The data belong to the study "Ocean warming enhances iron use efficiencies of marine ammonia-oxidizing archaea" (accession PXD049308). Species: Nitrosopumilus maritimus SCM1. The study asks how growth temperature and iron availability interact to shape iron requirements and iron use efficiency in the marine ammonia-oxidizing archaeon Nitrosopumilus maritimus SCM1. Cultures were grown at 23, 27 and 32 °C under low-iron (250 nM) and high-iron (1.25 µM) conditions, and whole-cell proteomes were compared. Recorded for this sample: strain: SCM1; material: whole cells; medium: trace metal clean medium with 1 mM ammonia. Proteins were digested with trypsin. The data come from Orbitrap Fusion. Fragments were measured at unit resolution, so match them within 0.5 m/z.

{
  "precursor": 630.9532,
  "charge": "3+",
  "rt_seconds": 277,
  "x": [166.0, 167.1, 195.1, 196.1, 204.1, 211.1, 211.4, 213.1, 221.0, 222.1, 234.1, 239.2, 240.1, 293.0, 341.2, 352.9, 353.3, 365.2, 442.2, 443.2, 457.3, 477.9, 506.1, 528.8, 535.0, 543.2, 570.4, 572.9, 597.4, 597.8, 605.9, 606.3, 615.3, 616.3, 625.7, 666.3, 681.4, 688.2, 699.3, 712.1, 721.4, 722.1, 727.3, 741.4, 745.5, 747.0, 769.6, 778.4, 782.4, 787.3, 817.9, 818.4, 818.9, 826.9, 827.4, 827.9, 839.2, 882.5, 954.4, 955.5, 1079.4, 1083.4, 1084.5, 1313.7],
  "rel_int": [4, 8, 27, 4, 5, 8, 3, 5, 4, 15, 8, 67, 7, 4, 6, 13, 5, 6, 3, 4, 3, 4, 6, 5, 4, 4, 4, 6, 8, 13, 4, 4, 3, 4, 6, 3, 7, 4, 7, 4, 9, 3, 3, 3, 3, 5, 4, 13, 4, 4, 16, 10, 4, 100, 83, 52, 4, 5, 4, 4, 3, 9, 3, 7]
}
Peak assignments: 234.1 is y2; 365.2 is y3; 954.4 is y8; 477.9 is y8++; 1083.4 is y9; 778.4 is y13++; 826.9 is y14++; 239.2 is b2; 570.4 is b10++; 699.3 is b12++; 817.9 is y14-H2O++; 221.0 is b2-H2O; 222.1 is b2-NH3; 211.1 is a2; 597.4 is y10-H2O++ or y15+++; 1084.5 is y9 M+1
Best candidate: THPDKTKEDSEEEMSK, probability 0.99
PTMs: none | Elemental formula: C76H123N21O33S | Matched intensity: 41% | From protein: Heat shock protein DnaJ domain protein (Nmar_0737, A9A4E4) | Protein positions: 144-159 | Observed mass: 1889.838 Da